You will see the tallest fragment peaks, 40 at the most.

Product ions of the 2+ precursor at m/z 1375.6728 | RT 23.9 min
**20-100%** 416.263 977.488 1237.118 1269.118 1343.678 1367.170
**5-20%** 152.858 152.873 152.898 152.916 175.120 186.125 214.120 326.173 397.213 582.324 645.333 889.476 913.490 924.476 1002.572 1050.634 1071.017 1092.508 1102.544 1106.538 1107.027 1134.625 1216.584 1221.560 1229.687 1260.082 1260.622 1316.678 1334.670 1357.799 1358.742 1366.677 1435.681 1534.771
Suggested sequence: NVPVEAGKEYEVTIEDM[Oxidation]GKGGDGIAR
Est. probability: 90%
Molecular formula: C116H188N32O43S
Calculated mass: 2749.3229 Da
Mass error: +3.0 ppm
Share of listed intensity explained: 76%
Cleavages seen: 12 of 25
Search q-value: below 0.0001
From protein: TRAM domain-containing protein (MMP0076, Q6M142)
Organism: Methanococcus maripaludis
Observed mass: 2749.331 Da
Residues whose order the peaks leave open: N1-V2, P3-E5, G7-E9, Y10-E11, T13-I14, M17-K19, G20-D22, G23-A25
Peaks accounted for: y1 (175.120) | y4 (416.263) | y7 (645.333) | y10 (977.488) | y11 (1092.508) | y12 (1221.560) | y14 (1435.681) | y15 (1534.771) | y20²⁺ (1071.017) | y21²⁺ (1106.538) | y24²⁺ (1269.118) | b2 (214.120) | b9 (924.476) | b11 (1216.584) | y10-CH4SO (913.490) | y24-CH4SO²⁺ (1237.118) | y24-NH3²⁺ (1260.622) | a2 (186.125) | prec-CH4SO²⁺ (1343.678) | prec-H2O²⁺ (1366.677) | prec-NH3²⁺ (1367.170) | internal-PVE (326.173) | internal-PVEA (397.213) | internal-PVEAGK (582.324)

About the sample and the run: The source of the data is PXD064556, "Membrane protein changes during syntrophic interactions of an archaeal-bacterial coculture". The study covers Nitratidesulfovibrio vulgaris str. Hildenborough and Methanococcus maripaludis S2. The sample: treatment: monoculture; material: whole cells; medium: CCMA medium, anaerobic, 37 °C; time: stationary phase. The proteins had been digested by trypsin. Acquisition: HCD on Orbitrap Exploris 480.